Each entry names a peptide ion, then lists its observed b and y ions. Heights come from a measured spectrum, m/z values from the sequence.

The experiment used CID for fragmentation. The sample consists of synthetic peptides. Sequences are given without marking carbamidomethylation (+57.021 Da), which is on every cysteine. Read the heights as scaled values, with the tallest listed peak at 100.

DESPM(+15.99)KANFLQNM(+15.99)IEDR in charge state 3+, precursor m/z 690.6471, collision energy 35
245.077;11 (b2+) | 290.146;9 (y2+) | 332.109;20 (b3+) | 340.158;5 (y5++) |
388.168;3 (b7++) | 397.179;11 (y6++) | 419.188;34 (y3+) | 429.162;5 (b4+) |
445.190;6 (b8++) | 461.208;22 (y7++) | 517.750;22 (y8++) | 518.724;36 (b9++) |
532.273;39 (y4+) | 575.266;47 (b10++) | 576.197;14 (b5+) | 591.285;29 (y9++) |
639.295;44 (b11++) | 648.306;8 (y10++) | 679.308;60 (y5+) | 683.825;8 (y11++) |
704.292;7 (b6+) | 747.872;5 (y12++) | 769.834;29 (b13++) | 775.329;13 (b7+) |
793.351;80 (y6+) | 821.390;7 (y13++) | 826.376;26 (b14++) | 869.916;100 (y14++) |
889.372;15 (b8+) | 890.898;22 (b15++) | 913.432;97 (y15++) | 921.409;70 (y7+) |
948.411;11 (b16++) | 1034.494;15 (y8+) | 1036.440;23 (b9+) | 1149.525;8 (b10+) |
1181.562;5 (y9+) | 1277.583;5 (b11+)

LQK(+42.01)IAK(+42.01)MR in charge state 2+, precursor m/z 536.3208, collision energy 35
175.119;5 (y1+) | 242.150;24 (b2+) | 306.159;15 (y2+) | 383.745;2 (b6++) |
412.255;61 (b3+) | 415.749;17 (y6++) | 476.265;19 (y3+) | 479.779;19 (y7++) |
525.340;25 (b4+) | 547.302;57 (y4+) | 596.377;9 (b5+) | 660.386;68 (y5+) |
766.482;11 (b6+) | 830.492;100 (y6+) | 897.523;6 (b7+)

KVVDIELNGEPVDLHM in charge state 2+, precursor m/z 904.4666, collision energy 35
287.117;13 (y2+) | 327.239;4 (b3+) | 400.201;19 (y3+) | 442.266;14 (b4+) |
456.263;1 (b8++) | 484.774;1 (b9++) | 506.232;1 (y9++) | 515.228;11 (y4+) |
555.350;16 (b5+) | 562.774;13 (y10++) | 597.822;1 (b11++) | 614.297;3 (y5+) |
627.295;2 (y11++) | 647.356;2 (b12++) | 684.393;21 (b6+) | 704.870;2 (b13++) |
711.349;100 (y6+) | 741.351;4 (y13++) | 761.412;4 (b14++) | 790.885;3 (y14++) |
797.477;26 (b7+) | 829.941;46 (b15++) | 840.392;33 (y7+) | 897.413;7 (y8+) |
911.520;5 (b8+) | 968.541;7 (b9+) | 1011.456;35 (y9+) | 1097.584;72 (b10+) |
1124.541;32 (y10+) | 1194.636;3 (b11+) | 1253.583;35 (y11+) | 1293.705;14 (b12+) |
1366.667;23 (y12+) | 1408.732;34 (b13+) | 1481.694;12 (y13+) | 1521.816;30 (b14+) |
1580.762;10 (y14+) | 1679.831;3 (y15+)

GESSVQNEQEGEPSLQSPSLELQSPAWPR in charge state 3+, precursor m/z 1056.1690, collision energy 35
458.251;4 (y3+) | 460.204;2 (b5+) | 529.288;4 (y4+) | 626.341;30 (y5+) |
690.867;20 (y12++) | 713.373;39 (y6+) | 734.383;20 (y13++) | 798.412;13 (y14++) |
831.348;7 (b8+) | 841.432;15 (y7+) | 854.954;11 (y15++) | 898.471;13 (y16++) |
946.997;96 (y17++) | 954.516;22 (y8+) | 959.406;17 (b9+) | 1011.518;22 (y18++) |
1040.029;22 (y19++) | 1083.558;15 (y9+) | 1088.449;13 (b10+) | 1104.550;15 (y20++) |
1145.471;7 (b11+) | 1168.579;17 (y21++) | 1196.642;9 (y10+) | 1233.101;7 (y22++) |
1274.513;100 (b12+) | 1283.674;11 (y11+) | 1290.122;7 (y23++) | 1354.151;9 (y24++) |
1371.566;11 (b13+) | 1380.727;17 (y12+) | 1403.686;4 (y25++) | 1447.202;4 (y26++) |
1458.598;9 (b14+) | 1467.759;9 (y13+) | 1555.239;2 (y28++) | 1571.682;11 (b15+) |
1699.741;13 (b16+) | 1786.773;9 (b17+)

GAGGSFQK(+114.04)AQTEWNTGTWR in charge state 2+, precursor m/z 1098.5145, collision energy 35
361.198;5 (y2+) | 459.725;2 (b9++) | 462.246;5 (y3+) | 477.209;3 (b6+) |
519.267;24 (y4+) | 575.767;2 (y9++) | 605.268;7 (b7+) | 620.315;29 (y5+) |
734.358;52 (y6+) | 796.384;4 (y12++) | 847.406;42 (b8+) | 860.414;5 (y13++) |
918.443;38 (b9+) | 920.437;85 (y7+) | 933.948;9 (y14++) | 977.464;11 (y15++) |
1005.974;11 (y16++) | 1011.459;5 (b18++) | 1034.485;49 (y17++) | 1046.501;41 (b10+) |
1049.480;46 (y8+) | 1070.004;6 (y18++) | 1147.549;19 (b11+) | 1150.528;71 (y9+) |
1276.592;35 (b12+) | 1278.586;53 (y10+) | 1349.623;100 (y11+) | 1462.671;26 (b13+) |
1576.714;14 (b14+) | 1591.761;35 (y12+) | 1677.762;15 (b15+) | 1719.820;8 (y13+) |
1734.783;4 (b16+) | 1835.831;5 (b17+) | 1866.888;2 (y14+)

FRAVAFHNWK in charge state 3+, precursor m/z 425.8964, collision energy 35
147.113;8 (y1+) | 224.121;17 (y3++) | 273.163;7 (b5++) | 292.651;68 (y4++) |
304.177;5 (b2+) | 333.192;36 (y2+) | 346.698;5 (b6++) | 366.185;32 (y5++) |
375.214;7 (b3+) | 401.703;53 (y6++) | 415.227;47 (b7++) | 447.235;55 (y3+) |
451.238;1 (y7++) | 472.248;100 (b8++) | 474.282;23 (b4+) | 486.756;5 (y8++) |
545.319;73 (b5+) | 564.807;5 (y9++) | 565.288;48 (b9++) | 584.294;57 (y4+) |
692.388;63 (b6+) | 731.362;15 (y5+) | 802.399;7 (y6+) | 829.447;7 (b7+)